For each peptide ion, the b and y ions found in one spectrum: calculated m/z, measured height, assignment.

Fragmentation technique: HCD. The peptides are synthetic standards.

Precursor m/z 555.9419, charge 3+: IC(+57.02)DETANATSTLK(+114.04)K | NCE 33
147.113 19 y1
274.122 25 b2
302.195 3 y4²⁺
345.711 2 y5²⁺
389.149 12 b3
389.251 52 y2
502.335 31 y3
518.192 13 b4
603.382 45 y4
619.239 15 b5
639.338 2 y11²⁺
690.276 22 b6
690.414 100 y5
791.462 57 y6
804.319 20 b7
862.499 22 y7
875.356 8 b8
976.542 13 y8
1047.579 4 y9

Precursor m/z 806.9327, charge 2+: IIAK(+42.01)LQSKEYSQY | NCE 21
182.081 5 y1
227.175 19 b2
298.213 8 b3
310.140 40 y2
355.234 9 b6²⁺
397.172 50 y3
468.318 36 b4
527.319 15 b9²⁺
560.235 11 y4
581.402 28 b5
608.850 32 b10²⁺
652.366 33 b11²⁺
658.330 6 y10²⁺
689.278 4 y5
693.849 22 y11²⁺
709.461 23 b6
716.396 100 b12²⁺
750.391 6 y12²⁺
796.493 8 b7
817.373 13 y6
904.405 28 y7
924.588 10 b8
1032.463 32 y8
1053.630 46 b9
1145.547 30 y9
1216.694 92 b10
1303.726 54 b11
1315.653 9 y10
1386.690 23 y11
1431.784 3 b12

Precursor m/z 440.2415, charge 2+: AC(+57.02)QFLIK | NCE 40
147.113 100 y1
232.075 33 b2
260.197 65 y2
360.134 16 b3
373.281 26 y3
404.723 1 y6²⁺
507.202 6 b4
520.349 23 y4
648.408 9 y5
808.439 5 y6

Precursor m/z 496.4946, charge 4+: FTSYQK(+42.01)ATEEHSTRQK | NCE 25
147.113 3 y1
249.123 14 b2
336.155 1 b3
372.520 6 y9³⁺
378.709 3 y6²⁺
396.199 4 y10³⁺
399.195 23 b6²⁺
434.714 1 b7²⁺
443.230 4 y7²⁺
452.900 14 y11³⁺
485.237 2 b8²⁺
495.587 10 y12³⁺
499.219 5 b4
507.752 11 y8²⁺
549.759 4 b9²⁺
549.941 7 y13³⁺
558.276 81 y9²⁺
578.952 20 y14³⁺
593.794 100 y10²⁺
612.634 11 y15³⁺
612.955 11 b15³⁺
619.352 3 y5
627.277 11 b5
678.847 45 y11²⁺
742.876 13 y12²⁺
797.383 6 b6
824.408 3 y13²⁺

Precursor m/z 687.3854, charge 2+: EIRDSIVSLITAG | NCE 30
147.076 12 y2
243.134 4 b2
248.124 38 y3
361.208 7 y4
407.227 7 b7²⁺
450.743 24 b8²⁺
507.285 20 b9²⁺
563.827 5 b10²⁺
601.294 3 b5
614.351 40 b11²⁺
714.378 19 b6
813.446 47 b7
900.479 60 b8
1013.563 100 b9
1126.647 51 b10
1227.694 5 b11

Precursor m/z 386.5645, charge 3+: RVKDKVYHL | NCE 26
132.102 29 y1
250.153 11 b4²⁺
256.177 5 b2
269.161 17 y2
314.200 24 b5²⁺
330.197 10 y5²⁺
363.735 11 b6²⁺
384.272 11 b3
387.711 4 y6²⁺
432.224 17 y3
445.266 5 b7²⁺
499.299 26 b4
513.796 100 b8²⁺
531.293 20 y4
627.394 3 b5
659.388 6 y5
726.462 2 b6
774.414 3 y6
889.525 3 b7

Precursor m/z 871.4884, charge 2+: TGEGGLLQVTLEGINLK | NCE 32
147.113 15 y1
159.076 21 b2
260.197 12 y2
288.119 17 b3
345.140 4 b4
374.240 45 y3
402.162 10 b5
487.324 9 y4
515.246 34 b6
544.345 53 y5
614.369 2 y11²⁺
628.330 26 b7
673.388 36 y6
756.389 13 b8
786.472 30 y7
855.457 14 b9
887.520 100 y8
956.505 4 b10
986.588 80 y9
1114.647 79 y10
1198.631 7 b12
1227.731 68 y11
1255.653 20 b13
1340.815 10 y12
1368.737 10 b14
1397.836 8 y13
1454.858 9 y14

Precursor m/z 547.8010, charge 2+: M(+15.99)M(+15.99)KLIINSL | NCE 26
132.102 33 y1
219.134 100 y2
295.078 14 b2
333.177 45 y3
423.173 10 b3
438.738 17 b7²⁺
446.261 20 y4
482.254 47 b8²⁺
536.257 27 b4
649.341 76 b5
762.425 87 b6
800.524 14 y7
876.468 51 b7
963.500 24 b8

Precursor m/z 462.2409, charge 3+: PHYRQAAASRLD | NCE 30
235.119 23 b2
247.129 1 y2
277.645 3 b4²⁺
341.675 3 b5²⁺
377.193 7 b6²⁺
412.712 3 b7²⁺
490.262 3 y4
494.270 6 y9²⁺
554.283 1 b4
561.299 12 y5
575.802 100 y10²⁺
632.336 11 y6
644.331 97 y11²⁺
703.373 4 y7
831.432 2 y8

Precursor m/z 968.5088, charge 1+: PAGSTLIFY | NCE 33
169.097 14 b2
226.119 27 b3
313.151 39 b4
414.198 37 b5
527.282 100 b6
640.366 40 b7

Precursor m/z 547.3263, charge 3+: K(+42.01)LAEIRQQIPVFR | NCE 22
259.658 3 y4²⁺
284.197 12 b2
355.234 3 b3
484.277 3 b4
505.293 11 b8²⁺
518.309 16 y4
522.309 4 y8²⁺
561.835 12 b9²⁺
578.851 12 y9²⁺
631.393 2 y5
643.372 11 y10²⁺
678.891 100 y11²⁺
735.433 13 y12²⁺
1009.579 1 b8
1122.663 1 b9

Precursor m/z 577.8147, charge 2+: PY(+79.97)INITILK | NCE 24
147.113 73 y1
260.197 100 y2
341.090 46 b2
373.281 21 y3
454.174 43 b3
474.329 20 y4
568.217 26 b4
681.301 43 b5
701.456 17 y6
782.348 44 b6
814.540 43 y7
895.432 49 b7
1008.517 29 b8
1057.569 22 y8

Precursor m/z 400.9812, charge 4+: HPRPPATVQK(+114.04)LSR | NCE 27
175.119 12 y1
188.121 2 y3²⁺
196.114 1 b3²⁺
235.119 2 b2
262.151 80 y2
309.190 4 y4²⁺
328.685 4 b6²⁺
328.851 1 b9³⁺
373.219 5 y5²⁺
375.235 100 y3
379.209 27 b7²⁺
391.220 4 b3
409.563 6 b10³⁺
422.754 3 y6²⁺
428.743 37 b8²⁺
447.258 2 b11³⁺
488.273 1 b4
488.620 4 y12³⁺
492.772 43 b9²⁺
508.796 2 y8²⁺
557.322 2 y9²⁺
585.326 5 b5
605.849 2 y10²⁺
613.841 3 b10²⁺
617.373 27 y4
656.363 3 b6
745.432 9 y5
757.410 10 b7
844.500 2 y6
856.479 12 b8
984.537 2 b9

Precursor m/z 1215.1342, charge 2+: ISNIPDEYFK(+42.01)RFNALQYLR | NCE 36
175.119 63 y1
201.123 18 b2
288.203 6 y2
315.166 67 b3
428.250 3 b4
451.266 15 y3
579.325 13 y4
692.409 6 y5
763.446 13 y6
830.952 23 y12²⁺
877.489 6 y7
895.473 100 y13²⁺
1001.513 16 y15²⁺
1024.557 26 y8